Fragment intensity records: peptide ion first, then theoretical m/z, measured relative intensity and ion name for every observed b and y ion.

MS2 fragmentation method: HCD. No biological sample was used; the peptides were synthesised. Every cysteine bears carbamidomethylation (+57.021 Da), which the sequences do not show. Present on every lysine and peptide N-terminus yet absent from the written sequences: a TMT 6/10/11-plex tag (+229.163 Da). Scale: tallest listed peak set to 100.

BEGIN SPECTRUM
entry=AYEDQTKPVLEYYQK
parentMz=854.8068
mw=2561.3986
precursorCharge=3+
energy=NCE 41
301.207(69) b1
376.276(64) y1
464.271(30) b2
504.334(46) y2
593.313(32) b3
634.858(4) y8^2
647.856(40) b7^2
667.398(38) y3
696.382(11) b8^2
708.340(100) b4
745.916(24) b9^2
802.458(10) b10^2
830.461(34) y4
836.399(31) b5
864.011(2) y10^2
866.980(19) b11^2
928.040(4) y11^2
937.446(23) b6
948.511(3) b12^2
959.504(21) y5
985.554(2) y12^2
1072.588(16) y6
1171.656(4) y7
1268.709(26) y8
1294.704(5) b7
1391.757(1) b8
END SPECTRUM

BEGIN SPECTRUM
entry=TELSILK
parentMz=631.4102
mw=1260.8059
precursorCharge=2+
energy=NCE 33
331.218(49) b1
376.276(99) y1
460.260(100) b2
489.360(70) y2
573.345(55) b3
602.444(34) y3
660.377(53) b4
689.476(71) y4
773.461(38) b5
802.560(40) y5
886.545(32) b6
931.603(25) y6
END SPECTRUM

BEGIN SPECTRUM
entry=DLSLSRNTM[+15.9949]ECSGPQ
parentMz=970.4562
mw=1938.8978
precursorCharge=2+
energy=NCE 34
147.076(6) y1
244.129(76) y2
301.151(24) y3
345.197(100) b1
388.183(6) y4
458.281(26) b2
508.290(8) b7^2
545.313(35) b3
548.213(8) y5
558.814(9) b8^2
632.332(3) b9^2
658.397(22) b4
696.853(8) b10^2
745.429(13) b5
776.868(7) b11^2
820.385(10) b12^2
848.895(19) b13^2
897.422(4) b14^2
1015.573(4) b7
1116.621(3) b8
1595.715(4) y14
END SPECTRUM

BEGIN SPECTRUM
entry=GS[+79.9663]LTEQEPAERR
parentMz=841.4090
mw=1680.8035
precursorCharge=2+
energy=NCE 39
175.119(100) y1
287.192(27) b1
331.220(14) y2
443.230(2) y7^2
460.263(1) y3
614.818(2) y10^2
628.353(22) y5
754.353(2) b11^2
757.395(2) y6
885.454(5) y7
1014.496(1) y8
1115.544(2) y9
1228.628(2) y10
END SPECTRUM